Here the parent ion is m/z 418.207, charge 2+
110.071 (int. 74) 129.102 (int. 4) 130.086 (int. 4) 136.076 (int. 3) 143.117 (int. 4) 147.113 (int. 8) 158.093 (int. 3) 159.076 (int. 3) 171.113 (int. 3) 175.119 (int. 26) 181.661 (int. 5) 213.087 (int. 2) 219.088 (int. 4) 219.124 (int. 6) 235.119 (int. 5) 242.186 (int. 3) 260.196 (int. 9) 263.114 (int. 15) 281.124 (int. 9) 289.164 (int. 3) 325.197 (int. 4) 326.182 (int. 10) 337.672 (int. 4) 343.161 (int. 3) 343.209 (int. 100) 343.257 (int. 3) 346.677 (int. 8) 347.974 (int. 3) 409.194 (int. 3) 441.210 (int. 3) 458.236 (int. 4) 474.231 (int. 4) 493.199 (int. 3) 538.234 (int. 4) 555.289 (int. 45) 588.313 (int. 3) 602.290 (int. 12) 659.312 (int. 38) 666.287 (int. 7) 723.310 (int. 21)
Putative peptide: (+42.01)-THPDPAR
Posterior probability: 0.99
Other possibilities: none close
PTMs: acetylation on the N-terminus | Formula: C35H54N12O12 | Share of listed intensity explained: 66% | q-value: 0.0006 | Species: Mycobacterium tuberculosis | Order not fixed by the main ion series: P5-A6
Fragment matches: {"y3": 343.21, "immonium H": 110.07, "y5": 555.29, "y1": 175.12, "b2-18": 263.11, "y3-17": 326.18, "b2": 281.12, "y6^2": 346.68, "HP internal": 235.12, "y4": 458.24, "y6-18^2": 337.67, "y3-18": 325.20, "y4-17": 441.21, "y1-17": 158.09, "b4": 493.20, "PD internal": 213.09}

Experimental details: Organism: Mycobacterium tuberculosis H37Rv. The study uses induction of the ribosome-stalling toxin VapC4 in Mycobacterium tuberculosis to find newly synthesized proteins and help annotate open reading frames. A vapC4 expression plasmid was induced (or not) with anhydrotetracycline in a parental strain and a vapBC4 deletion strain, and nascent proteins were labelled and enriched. The protease here was trypsin. MS instrument: Orbitrap Eclipse.